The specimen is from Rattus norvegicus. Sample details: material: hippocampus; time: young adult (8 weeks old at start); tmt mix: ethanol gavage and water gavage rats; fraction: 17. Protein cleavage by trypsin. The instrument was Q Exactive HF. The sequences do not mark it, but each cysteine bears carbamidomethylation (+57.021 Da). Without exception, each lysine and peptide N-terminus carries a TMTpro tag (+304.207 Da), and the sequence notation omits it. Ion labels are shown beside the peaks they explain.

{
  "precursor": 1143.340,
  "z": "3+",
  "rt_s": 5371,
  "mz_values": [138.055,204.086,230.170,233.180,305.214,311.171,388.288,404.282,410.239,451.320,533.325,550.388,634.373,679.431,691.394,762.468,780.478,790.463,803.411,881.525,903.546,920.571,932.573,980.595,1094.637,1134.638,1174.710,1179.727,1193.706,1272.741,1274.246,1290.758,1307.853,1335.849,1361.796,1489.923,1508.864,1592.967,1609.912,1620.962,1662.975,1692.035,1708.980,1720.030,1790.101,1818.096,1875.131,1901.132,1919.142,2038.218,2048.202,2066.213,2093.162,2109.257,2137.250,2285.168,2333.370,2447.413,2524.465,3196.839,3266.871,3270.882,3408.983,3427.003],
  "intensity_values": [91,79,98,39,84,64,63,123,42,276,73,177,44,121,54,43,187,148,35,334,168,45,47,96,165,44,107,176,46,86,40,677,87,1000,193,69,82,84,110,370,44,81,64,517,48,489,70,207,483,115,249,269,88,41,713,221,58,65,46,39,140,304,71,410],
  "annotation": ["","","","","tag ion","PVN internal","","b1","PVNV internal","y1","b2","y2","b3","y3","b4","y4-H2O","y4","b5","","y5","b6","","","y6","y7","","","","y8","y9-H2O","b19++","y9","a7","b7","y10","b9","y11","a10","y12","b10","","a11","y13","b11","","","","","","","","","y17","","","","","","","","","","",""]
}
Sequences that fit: {"VETGVLKPGMVVTFAPVNVTTEVK": "99%"}
Calculated monoisotopic mass: 3426.9982 Da
Bonds covered: 22 of 23
Observed mass: 3426.998 Da